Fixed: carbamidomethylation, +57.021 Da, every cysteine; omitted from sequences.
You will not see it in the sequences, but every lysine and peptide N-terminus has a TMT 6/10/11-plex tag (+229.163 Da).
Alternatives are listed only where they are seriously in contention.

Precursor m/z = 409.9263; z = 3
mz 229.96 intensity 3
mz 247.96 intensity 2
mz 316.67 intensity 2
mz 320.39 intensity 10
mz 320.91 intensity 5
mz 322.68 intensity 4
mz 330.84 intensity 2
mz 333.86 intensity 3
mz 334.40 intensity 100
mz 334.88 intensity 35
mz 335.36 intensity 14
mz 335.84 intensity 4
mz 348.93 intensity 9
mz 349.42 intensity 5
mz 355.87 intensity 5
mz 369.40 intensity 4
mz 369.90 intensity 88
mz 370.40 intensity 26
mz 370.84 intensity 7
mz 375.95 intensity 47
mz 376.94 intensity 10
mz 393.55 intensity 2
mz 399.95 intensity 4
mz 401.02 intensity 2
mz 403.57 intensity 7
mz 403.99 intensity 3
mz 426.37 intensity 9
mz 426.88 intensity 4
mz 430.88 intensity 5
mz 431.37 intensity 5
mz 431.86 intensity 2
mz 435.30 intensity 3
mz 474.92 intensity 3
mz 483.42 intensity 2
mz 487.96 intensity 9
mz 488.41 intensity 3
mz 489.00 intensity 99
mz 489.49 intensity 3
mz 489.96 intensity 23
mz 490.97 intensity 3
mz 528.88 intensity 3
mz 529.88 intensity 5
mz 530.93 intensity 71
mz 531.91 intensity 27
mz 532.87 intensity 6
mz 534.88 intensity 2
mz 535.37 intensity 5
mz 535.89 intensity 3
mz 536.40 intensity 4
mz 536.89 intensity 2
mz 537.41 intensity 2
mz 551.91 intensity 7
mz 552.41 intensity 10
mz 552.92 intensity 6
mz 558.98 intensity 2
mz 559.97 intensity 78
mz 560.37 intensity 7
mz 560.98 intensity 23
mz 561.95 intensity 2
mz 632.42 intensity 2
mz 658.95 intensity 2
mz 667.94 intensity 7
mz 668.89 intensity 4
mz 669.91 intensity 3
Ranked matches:
#1 GLMHALK [moderate, 80%]
#2 something else [very weak, 20%]
Observed mass: 1226.757 Da
Fragment matches: 334.40 [b4++] | 348.93 [y4++] | 369.90 [b5++] | 375.95 [y1] | 376.94 [y1 isotope] | 399.95 [b2] | 426.37 [b6++] | 489.00 [y2] | 530.93 [b3] | 531.91 [b3 isotope] | 559.97 [y3]

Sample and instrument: Sample from Homo sapiens. Sample conditions: material: lens capsule; fraction: 35% acetonitrile elution step. Digestion was done with trypsin. Instrument used: Orbitrap Fusion. Fragmentation used: CID. MS2 resolution: low (0.5 m/z tolerance).